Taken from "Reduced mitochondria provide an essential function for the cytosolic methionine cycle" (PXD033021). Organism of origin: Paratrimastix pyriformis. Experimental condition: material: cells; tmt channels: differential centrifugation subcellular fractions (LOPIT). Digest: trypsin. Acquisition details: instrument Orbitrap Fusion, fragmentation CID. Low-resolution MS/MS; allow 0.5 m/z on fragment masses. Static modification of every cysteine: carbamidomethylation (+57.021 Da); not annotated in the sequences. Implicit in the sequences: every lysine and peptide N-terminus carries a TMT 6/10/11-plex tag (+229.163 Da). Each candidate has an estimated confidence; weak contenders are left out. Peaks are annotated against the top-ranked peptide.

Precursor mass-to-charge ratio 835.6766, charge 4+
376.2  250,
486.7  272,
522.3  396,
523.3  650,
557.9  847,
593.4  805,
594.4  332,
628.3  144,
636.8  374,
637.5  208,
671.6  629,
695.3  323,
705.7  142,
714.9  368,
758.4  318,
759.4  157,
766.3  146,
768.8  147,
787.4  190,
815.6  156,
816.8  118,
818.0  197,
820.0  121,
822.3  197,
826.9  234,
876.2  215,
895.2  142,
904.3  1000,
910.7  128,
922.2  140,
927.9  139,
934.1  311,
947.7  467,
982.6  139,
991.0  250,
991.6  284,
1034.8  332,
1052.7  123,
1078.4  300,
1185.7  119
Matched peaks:
376.2 y1+
486.7 b7++
523.3 y2+
695.3 y4+
758.4 b14-H2O++
766.3 y5+
768.8 y12++
895.2 y15-H2O++ or y6+
904.3 y15++
947.7 y16++
991.0 y17++
1034.8 y18++
1052.7 b20++
1078.4 y19++
1185.7 b10+
Best hit: LMSPANEAAASSSSGVNTQAILDEATAM[+15.9949]K
Estimated confidence: 90%
Modified residues: oxidation on M28
Theoretical neutral mass: 3338.6740 Da
Error: +1.0 ppm
Matched intensity: 41%
Backbone bonds with an ion: 12 of 28
Species: Paratrimastix pyriformis
Observed mass: 3338.677 Da